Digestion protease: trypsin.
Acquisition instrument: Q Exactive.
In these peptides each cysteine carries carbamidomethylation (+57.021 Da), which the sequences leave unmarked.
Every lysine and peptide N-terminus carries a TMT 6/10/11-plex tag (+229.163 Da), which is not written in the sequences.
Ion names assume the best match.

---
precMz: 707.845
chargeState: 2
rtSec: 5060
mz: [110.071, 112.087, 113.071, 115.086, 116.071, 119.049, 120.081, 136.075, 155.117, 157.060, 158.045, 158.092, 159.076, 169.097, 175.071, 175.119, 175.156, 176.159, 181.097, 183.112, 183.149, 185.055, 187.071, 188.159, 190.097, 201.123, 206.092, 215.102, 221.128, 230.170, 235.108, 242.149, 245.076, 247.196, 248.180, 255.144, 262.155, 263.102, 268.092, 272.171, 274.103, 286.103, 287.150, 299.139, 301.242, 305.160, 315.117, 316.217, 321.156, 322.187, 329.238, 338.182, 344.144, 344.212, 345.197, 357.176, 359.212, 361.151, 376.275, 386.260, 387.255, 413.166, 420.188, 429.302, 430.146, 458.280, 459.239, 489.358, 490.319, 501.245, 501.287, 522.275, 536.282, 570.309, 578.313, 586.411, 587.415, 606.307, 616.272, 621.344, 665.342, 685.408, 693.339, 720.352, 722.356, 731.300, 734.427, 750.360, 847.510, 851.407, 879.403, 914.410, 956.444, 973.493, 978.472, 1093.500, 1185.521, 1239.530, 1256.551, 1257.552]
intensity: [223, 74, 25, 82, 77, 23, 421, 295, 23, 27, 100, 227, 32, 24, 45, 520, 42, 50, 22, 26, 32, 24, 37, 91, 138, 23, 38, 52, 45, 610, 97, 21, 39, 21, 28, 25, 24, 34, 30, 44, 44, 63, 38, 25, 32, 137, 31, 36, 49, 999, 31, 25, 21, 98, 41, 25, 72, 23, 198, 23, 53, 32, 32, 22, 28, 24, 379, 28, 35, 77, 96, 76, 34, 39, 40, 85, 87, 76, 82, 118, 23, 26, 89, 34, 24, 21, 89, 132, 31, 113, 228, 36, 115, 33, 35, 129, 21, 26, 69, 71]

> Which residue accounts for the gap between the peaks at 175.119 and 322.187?
Observed 147.068, residue mass 147.068, matched to phenylalanine (F).

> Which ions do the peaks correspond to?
{"175.119": "y1", "322.187": "y2", "536.282": "y4", "956.444": "y8", "344.212": "b1", "459.239": "b2", "606.307": "b3", "693.339": "b4", "750.360": "b5", "879.403": "b6", "978.472": "b7", "1093.500": "b8", "158.092": "y1-NH3", "305.160": "y2-NH3", "420.188": "y3-NH3", "316.217": "a1", "578.313": "a3", "665.342": "a4", "851.407": "a6", "159.076": "int GE-CO", "187.071": "int GE", "215.102": "int VD", "235.108": "int FS", "263.102": "int DF", "274.103": "int SGE", "344.144": "int EVD", "112.087": "Imm-R-NH3", "120.081": "Imm-F", "230.170": "cleaved tag"}

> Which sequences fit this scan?
NDFSGEVDFR, probability 0.99